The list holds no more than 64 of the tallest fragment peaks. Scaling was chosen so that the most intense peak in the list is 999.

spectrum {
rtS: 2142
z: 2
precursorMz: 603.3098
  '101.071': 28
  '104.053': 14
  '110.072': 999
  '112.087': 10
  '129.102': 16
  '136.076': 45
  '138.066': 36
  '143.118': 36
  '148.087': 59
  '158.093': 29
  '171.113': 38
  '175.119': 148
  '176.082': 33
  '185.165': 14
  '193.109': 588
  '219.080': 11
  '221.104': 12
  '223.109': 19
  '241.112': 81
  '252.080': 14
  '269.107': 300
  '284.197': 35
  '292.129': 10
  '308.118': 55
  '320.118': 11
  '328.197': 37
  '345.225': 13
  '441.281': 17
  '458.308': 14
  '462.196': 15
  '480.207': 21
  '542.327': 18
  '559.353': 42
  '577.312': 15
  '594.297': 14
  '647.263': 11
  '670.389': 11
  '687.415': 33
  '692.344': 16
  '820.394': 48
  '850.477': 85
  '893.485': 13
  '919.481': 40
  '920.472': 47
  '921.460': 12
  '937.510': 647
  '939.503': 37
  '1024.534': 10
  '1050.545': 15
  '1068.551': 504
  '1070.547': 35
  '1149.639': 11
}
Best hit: HMSYQTLGLR
Conf.: very high, 99%
Monoisotopic mass: 1204.6023 Da
Precursor error: +2.3 ppm
Backbone bonds with an ion: 8 of 9
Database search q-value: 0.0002
Protein: Lipoprotein (TPE_2481, S6A1W7)
Location: 183-192
Residues the ladder does not order: G8-L9
Annotated peaks: 101.07 [immonium Q], 104.05 [immonium M], 110.07 [immonium H], 112.09 [immonium R-NH3], 136.08 [immonium Y], 143.12 [int LG-CO], 158.09 [y1-NH3+], 171.11 [int LG], 175.12 [y1+], 219.08 [int MS], 241.11 [a2+], 269.11 [b2+], 284.20 [int LGL], 292.13 [int YQ], 328.20 [y3-NH3+], 345.23 [y3+], 441.28 [y4-NH3+], 458.31 [y4+], 480.21 [int SYQT], 542.33 [y5-NH3+], 559.35 [y5+], 647.26 [b5+], 670.39 [y6-NH3+], 687.42 [y6+], 850.48 [y7+], 937.51 [y8+], 1050.55 [y9-H2O+], 1068.55 [y9+]

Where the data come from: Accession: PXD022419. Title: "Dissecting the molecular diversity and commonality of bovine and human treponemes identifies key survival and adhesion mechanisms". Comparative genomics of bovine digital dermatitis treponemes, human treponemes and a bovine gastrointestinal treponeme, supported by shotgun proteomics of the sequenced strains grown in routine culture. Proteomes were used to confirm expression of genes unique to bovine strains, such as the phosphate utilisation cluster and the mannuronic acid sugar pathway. Sample details: organism: Treponema pedis; material: cell pellet. The protease here was trypsin. Spectrometer: Q Exactive.